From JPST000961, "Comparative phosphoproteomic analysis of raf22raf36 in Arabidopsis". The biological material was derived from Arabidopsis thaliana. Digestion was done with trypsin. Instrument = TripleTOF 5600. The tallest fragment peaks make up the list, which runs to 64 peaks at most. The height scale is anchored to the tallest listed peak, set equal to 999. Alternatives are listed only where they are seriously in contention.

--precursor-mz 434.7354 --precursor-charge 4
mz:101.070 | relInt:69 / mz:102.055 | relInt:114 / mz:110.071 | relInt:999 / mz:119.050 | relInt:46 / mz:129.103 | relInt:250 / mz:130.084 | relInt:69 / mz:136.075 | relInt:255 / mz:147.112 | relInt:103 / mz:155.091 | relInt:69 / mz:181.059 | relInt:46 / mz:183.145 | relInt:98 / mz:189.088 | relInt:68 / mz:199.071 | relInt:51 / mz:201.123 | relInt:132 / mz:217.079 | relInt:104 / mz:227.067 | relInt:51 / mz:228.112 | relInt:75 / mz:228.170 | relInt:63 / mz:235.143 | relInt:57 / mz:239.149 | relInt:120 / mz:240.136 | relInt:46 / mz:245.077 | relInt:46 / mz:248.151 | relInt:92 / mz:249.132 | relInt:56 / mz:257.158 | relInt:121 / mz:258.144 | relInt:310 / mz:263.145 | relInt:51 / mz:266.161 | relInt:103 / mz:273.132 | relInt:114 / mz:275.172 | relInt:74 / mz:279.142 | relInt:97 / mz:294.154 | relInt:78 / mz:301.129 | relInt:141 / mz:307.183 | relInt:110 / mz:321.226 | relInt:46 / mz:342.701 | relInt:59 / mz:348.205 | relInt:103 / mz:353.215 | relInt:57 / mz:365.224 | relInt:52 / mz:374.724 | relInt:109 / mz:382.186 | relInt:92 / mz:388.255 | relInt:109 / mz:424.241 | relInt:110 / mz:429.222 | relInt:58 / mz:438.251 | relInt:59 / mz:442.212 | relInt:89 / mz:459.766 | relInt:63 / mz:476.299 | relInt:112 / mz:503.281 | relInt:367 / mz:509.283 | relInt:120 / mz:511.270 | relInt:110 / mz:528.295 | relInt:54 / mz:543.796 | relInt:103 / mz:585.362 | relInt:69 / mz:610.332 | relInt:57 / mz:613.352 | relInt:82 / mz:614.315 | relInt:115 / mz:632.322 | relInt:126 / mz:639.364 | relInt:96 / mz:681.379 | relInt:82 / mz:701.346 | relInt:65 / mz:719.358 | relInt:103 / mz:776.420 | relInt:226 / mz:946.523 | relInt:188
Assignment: HKPIHYVAASEDLQK, near certain
Modifications: none | Formula: C78H122N22O23 | Monoisotopic mass: 1734.9053 Da | Bond coverage: 12 of 14 | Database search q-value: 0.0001
Fragment annotation: immonium Q 101.070, immonium E 102.055, immonium H 110.071, y1-H2O 129.103, y1-NH3 130.084, immonium Y 136.075, y1 147.112, internal ED-H2O 227.067, internal ED 245.077, b2-H2O 248.151, b2-NH3 249.132, y2-H2O 257.158, y2-NH3 258.144, b2 266.161, internal HY-CO 273.132, y2 275.172, internal HY 301.129, b5++ 307.183, internal PIH 348.205, y3 388.255, b7++ 438.251, b4 476.299, y4 503.281, b9++ 509.283, b10-H2O++ 543.796, a5 585.362, internal PIHYV 610.332, b5 613.352, y5-H2O 614.315, y5 632.322, y6-H2O 701.346, y6 719.358, b6 776.420, b8 946.523